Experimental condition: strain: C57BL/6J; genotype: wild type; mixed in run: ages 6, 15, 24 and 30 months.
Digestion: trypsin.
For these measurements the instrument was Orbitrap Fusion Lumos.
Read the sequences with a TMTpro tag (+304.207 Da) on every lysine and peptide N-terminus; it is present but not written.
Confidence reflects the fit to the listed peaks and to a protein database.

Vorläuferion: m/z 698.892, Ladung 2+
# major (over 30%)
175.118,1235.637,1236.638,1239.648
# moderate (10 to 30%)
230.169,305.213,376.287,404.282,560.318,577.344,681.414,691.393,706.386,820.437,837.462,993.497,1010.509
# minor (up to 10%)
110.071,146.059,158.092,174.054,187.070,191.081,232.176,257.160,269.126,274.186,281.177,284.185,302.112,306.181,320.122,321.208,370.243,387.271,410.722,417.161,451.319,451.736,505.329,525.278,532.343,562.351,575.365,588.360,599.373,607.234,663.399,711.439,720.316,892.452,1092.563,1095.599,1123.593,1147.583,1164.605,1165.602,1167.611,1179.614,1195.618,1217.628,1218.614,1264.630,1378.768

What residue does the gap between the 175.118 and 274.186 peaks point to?
That is a gap of 99.068, so it matches valine (V) (residue mass 99.068).

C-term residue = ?
R (arginine).

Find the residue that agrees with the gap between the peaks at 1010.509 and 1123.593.
The gap comes to 113.084. The residue that fits is leucine or isoleucine (L/I), residue mass 113.084.

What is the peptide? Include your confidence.
VTGEEW[Trp->Kynurenin]LVR, high, 90%

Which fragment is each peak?
175.12: y1, 404.28: b1, 560.32: y4-NH3, 691.39: b4, 993.50: y8, 577.34: y4, 1010.51: b6, 706.39: y5, 820.44: b5, 376.29: a1, 305.21: whole tag, 505.33: b2, 892.45: y7, 1123.59: b7, 257.16: y2-NH3, 562.35: b3, 158.09: y1-NH3, 387.27: y3, 663.40: a4, 274.19: y2, 417.16: int. TGEE, 370.24: y3-NH3, 1095.60: a7

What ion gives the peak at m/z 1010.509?
m/z 1010.509 is labelled b6, which refers to the first 6 residues (VTGEEW), charge 1+.

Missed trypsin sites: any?
There are none.

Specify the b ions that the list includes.
b1, b2, b3, b4, b5, b6 and b7.